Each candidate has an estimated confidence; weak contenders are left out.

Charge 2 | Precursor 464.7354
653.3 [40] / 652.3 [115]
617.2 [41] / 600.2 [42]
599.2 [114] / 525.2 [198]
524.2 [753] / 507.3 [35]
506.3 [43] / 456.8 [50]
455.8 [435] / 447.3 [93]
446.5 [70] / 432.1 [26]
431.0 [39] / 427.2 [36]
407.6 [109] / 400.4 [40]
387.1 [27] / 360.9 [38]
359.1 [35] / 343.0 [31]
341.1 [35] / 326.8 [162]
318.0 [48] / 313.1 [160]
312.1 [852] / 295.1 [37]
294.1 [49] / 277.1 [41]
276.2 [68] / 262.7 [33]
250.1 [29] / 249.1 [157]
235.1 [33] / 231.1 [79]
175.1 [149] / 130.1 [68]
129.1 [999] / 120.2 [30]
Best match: EFKPDHR
Confidence: very high, 99%
Mods: none | Precursor error: -0.0 ppm | Explained intensity: 60% | Bond coverage: 5 of 6 | Protein: Fibroblast growth factor receptor 1 (FGFR1, P11362) | Order not shown by the fragments: E1-F2
Peaks accounted for: 175.1 (y1) | 249.1 (a2) | 262.7 (y4(2+)) | 277.1 (b2) | 294.1 (y2-H2O) | 312.1 (y2) | 326.8 (y5(2+)) | 387.1 (b3-H2O) | 427.2 (y3) | 455.8 (prec-H2O(2+)) | 506.3 (y4-H2O) | 524.2 (y4) | 525.2 (y4+i) | 599.2 (b5-H2O) | 617.2 (b5) | 652.3 (y5) | 653.3 (y5+i)

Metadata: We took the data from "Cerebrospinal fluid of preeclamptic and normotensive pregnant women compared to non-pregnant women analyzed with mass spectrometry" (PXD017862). This sample is of Homo sapiens origin. Sample details: material: cerebrospinal fluid. Cleaved with trypsin. Instrument = Orbitrap Fusion Lumos; fragmentation = HCD. MS2 resolution: low (0.5 m/z tolerance).